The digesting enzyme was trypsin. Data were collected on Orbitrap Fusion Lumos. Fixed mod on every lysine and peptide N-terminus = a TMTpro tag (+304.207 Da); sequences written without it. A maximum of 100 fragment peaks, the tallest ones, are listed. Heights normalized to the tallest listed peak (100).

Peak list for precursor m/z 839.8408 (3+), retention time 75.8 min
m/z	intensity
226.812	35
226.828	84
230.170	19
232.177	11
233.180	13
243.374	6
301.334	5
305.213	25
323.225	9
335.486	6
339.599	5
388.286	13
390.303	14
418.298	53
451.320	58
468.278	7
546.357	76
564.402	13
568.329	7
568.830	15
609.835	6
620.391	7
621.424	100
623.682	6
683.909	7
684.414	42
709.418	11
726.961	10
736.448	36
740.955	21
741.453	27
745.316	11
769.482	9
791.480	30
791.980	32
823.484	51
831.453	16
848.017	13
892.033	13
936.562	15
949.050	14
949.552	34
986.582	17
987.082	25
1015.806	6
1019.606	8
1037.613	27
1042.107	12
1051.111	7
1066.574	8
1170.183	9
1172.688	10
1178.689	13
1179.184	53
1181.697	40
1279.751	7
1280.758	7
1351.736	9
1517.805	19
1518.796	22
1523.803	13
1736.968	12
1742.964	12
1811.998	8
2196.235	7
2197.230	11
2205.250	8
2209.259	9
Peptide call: LQPYKEITLSN[Deamidated]GLK
Probability correct: 99%
Theoretical neutral mass: 2516.5036 Da; Error: -1.2 ppm; Matched intensity: 53%; Bonds covered: 11 of 13; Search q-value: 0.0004; From protein: Peptidase, M16 family (Bd1078, Q6MNZ4); Protein's organism: Bdellovibrio bacteriovorus; Residues the ladder does not order: P3-K5
Labelled peaks: 305.213 is tag ion | 390.303 is a1 | 418.298 is b1 | 451.320 is y1 | 546.357 is b2 | 564.402 is y2 | 621.424 is y3 | 684.414 is b6++ | 736.448 is y4 | 740.955 is b7++ | 741.453 is b7++ isotope | 791.480 is b8++ | 791.980 is b8++ isotope | 823.484 is y5 | 848.017 is b9++ | 936.562 is y6 | 949.050 is b11++ | 986.582 is y12++ | 987.082 is y12++ isotope | 1019.606 is y7-H2O | 1037.613 is y7 | 1042.107 is y13-NH3++ | 1279.751 is y9 | 1280.758 is y9 isotope